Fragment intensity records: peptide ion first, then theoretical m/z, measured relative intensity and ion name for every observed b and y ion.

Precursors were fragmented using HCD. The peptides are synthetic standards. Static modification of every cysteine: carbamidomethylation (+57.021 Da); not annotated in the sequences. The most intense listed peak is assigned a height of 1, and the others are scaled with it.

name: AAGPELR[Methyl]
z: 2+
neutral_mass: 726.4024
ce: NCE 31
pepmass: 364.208
mass: [143.081,189.135,200.103,264.661,293.171,302.219,431.261,528.314,585.336,656.373]
int: [0.40,0.22,0.06,0.97,0.16,0.53,0.60,0.33,1.00,0.17]
ion: ["b2","y1","b3","y4^2","y5^2","y2","y3","y4","y5","y6"]

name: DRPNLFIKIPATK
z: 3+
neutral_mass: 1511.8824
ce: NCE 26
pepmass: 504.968
mass: [147.113,416.250,483.231,529.334,549.327,596.315,657.429,683.896,743.383,770.513,856.468]
int: [0.50,1.00,0.25,0.75,0.50,1.00,0.75,0.25,0.75,0.50,0.50]
ion: ["y1","y4","b4","y5","b9^2","b5","y6","b12^2","b6","y7","b7"]

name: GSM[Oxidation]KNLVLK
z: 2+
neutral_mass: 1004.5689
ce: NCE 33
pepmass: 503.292
mass: [145.061,147.113,260.197,292.096,324.163,357.747,359.265,420.191,431.265,472.349,474.781,534.234,586.392,647.318,714.487,746.387,859.471,861.523]
int: [0.11,1.00,0.89,0.07,0.04,0.05,0.12,0.04,0.25,0.09,0.15,0.11,0.39,0.40,0.40,0.32,0.08,0.05]
ion: ["b2","y1","y2","b3","b6^2","y6^2","y3","b4","y7^2","y4","y8^2","b5","y5","b6","y6","b7","b8","y7"]

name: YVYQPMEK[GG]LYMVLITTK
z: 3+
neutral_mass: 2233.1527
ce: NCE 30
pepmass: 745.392
mass: [147.113,248.160,263.139,349.208,426.202,462.292,554.261,575.376,662.389,674.445,715.345,726.910,792.430,805.485,840.957,904.986,911.397,968.549,986.518,1081.633,1266.619,1323.771,1452.813,1680.906]
int: [0.05,0.06,0.36,0.18,0.06,0.12,0.07,0.13,0.02,0.15,0.02,0.02,0.03,0.23,1.00,0.02,0.02,0.27,0.07,0.12,0.02,0.03,0.02,0.06]
ion: ["y1","y2","b2","y3","b3","y4","b4","y5","y10^2","y6","b10^2","y11^2","y12^2","y7","y13^2","y14^2","b7","y8","y15^2","y9","b9","y10","y11","y13"]

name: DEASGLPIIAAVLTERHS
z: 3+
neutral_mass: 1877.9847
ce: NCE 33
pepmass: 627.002
mass: [106.050,243.109,245.077,316.114,371.696,399.210,403.146,456.749,460.167,492.267,528.253,548.809,573.251,605.351,629.300,653.878,710.420,738.930,742.384,782.446,817.965,841.453,912.490,983.527,1096.611,1209.695,1306.748]
int: [0.03,0.05,1.00,0.22,0.01,0.06,0.03,0.02,0.03,0.02,0.07,0.10,0.02,0.02,0.22,0.95,0.05,0.10,0.26,0.16,0.14,0.19,0.26,0.36,0.19,0.04,0.16]
ion: ["y1","y2","b2","b3","y6^2","y3","b4","y8^2","b5","y9^2","y4","y10^2","b6","y11^2","y5","y12^2","y13^2","y14^2","y6","y15^2","y16^2","y7","y8","y9","y10","y11","y12"]

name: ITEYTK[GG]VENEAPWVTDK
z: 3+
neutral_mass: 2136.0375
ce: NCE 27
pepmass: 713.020
mass: [147.113,215.139,262.140,344.182,363.187,373.198,408.716,462.256,507.245,644.314,648.335,745.388,765.383,815.907,816.425,838.402,897.439,945.468,961.960,1012.484,1059.510,1188.553,1287.622]
int: [0.23,0.28,0.06,0.08,0.23,0.16,0.04,0.14,0.08,0.04,0.07,1.00,0.07,0.18,0.47,0.07,0.16,0.15,0.14,0.25,0.22,0.33,0.17]
ion: ["y1","b2","y2","b3","y3","y6^2","y7^2","y4","b4","y11^2","y5","y6","y12^2","y13^2","y7","b13^2","y14^2","y8","y15^2","y16^2","y9","y10","y11"]

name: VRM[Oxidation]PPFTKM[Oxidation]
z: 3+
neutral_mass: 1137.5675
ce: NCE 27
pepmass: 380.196
mass: [166.053,202.110,250.636,256.177,294.148,299.163,320.162,368.689,395.196,403.212,500.265,520.257,542.264,639.317,736.370]
int: [0.09,0.40,0.17,0.20,0.18,0.06,0.05,0.09,0.33,1.00,0.05,0.05,0.24,0.20,0.02]
ion: ["y1","b3^2","b4^2","b2","y2","b5^2","y5^2","y6^2","y3","b3","b4","y8^2","y4","y5","y6"]

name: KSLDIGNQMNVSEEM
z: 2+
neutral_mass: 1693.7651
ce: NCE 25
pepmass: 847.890
mass: [150.058,279.101,329.218,408.144,444.245,495.176,551.271,557.329,600.806,644.322,708.287,708.843,728.394,773.364,987.493,1101.536,1200.604,1287.636,1416.679]
int: [0.32,0.65,0.12,0.13,0.26,0.47,0.37,0.54,0.54,0.15,0.16,0.22,0.17,0.49,0.37,0.36,1.00,0.29,0.23]
ion: ["y1","y2","b3","y3","b4","y4","b10^2","b5","b11^2","b12^2","y6","b13^2","b7","b14^2","b9","b10","b11","b12","b13"]

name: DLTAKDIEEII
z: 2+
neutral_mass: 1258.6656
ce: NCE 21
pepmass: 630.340
mass: [132.102,229.118,245.186,330.166,374.229,401.203,443.729,503.271,508.251,529.298,564.793,757.409,859.477,886.452,930.514,1015.494,1031.562,1128.578]
int: [0.17,0.21,0.23,0.04,0.03,0.02,0.02,0.02,0.45,0.02,0.30,0.06,0.01,0.09,0.03,1.00,0.10,0.19]
ion: ["y1","b2","y2","b3","y3","b4","b8^2","y4","b9^2","b5","b10^2","b7","y7","b8","y8","b9","y9","b10"]

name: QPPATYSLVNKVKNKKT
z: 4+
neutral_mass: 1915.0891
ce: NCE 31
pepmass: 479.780
mass: [120.066,226.119,248.160,353.561,376.255,391.256,394.208,420.266,423.282,474.621,476.273,490.298,495.256,508.303,529.838,531.982,564.333,586.380,600.325,618.393,629.896,658.320,711.427,717.462,745.352,761.951,797.470,845.996,959.600]
int: [0.19,0.09,0.14,0.05,0.04,0.06,0.03,0.09,0.05,0.09,0.08,0.07,0.09,0.06,0.73,0.06,0.78,0.40,0.04,0.09,1.00,0.03,0.32,0.10,0.02,0.30,0.12,0.05,0.07]
ion: ["y1","b2","y2","y9^3","y3","y10^3","b4","y11^3","y7^2","y12^3","b13^3","y4","b5","y13^3","y9^2","y14^3","y15^3","y10^2","b11^2","y5","y11^2","b6","y12^2","y6","b7","y13^2","y14^2","y15^2","y8"]

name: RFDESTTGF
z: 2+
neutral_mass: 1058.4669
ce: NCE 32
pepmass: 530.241
mass: [166.086,223.108,304.177,324.155,419.204,512.235,548.246,635.278,736.326,837.374,894.395]
int: [1.00,0.69,0.03,0.10,0.22,0.09,0.27,0.24,0.29,0.43,0.50]
ion: ["y1","y2","b2","y3","b3","y5","b4","b5","b6","b7","b8"]

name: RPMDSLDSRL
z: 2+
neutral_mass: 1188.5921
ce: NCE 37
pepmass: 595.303
mass: [132.102,254.161,375.235,385.202,490.262,500.229,529.756,587.261,690.378,700.345,805.405,815.372,902.404,936.445,1033.498]
int: [0.05,0.03,1.00,0.04,0.03,0.31,0.12,0.12,0.18,0.11,0.08,0.96,0.07,0.07,0.20]
ion: ["y1","b2","y3","b3","y4","b4","b9^2","b5","y6","b6","y7","b7","b8","y8","y9"]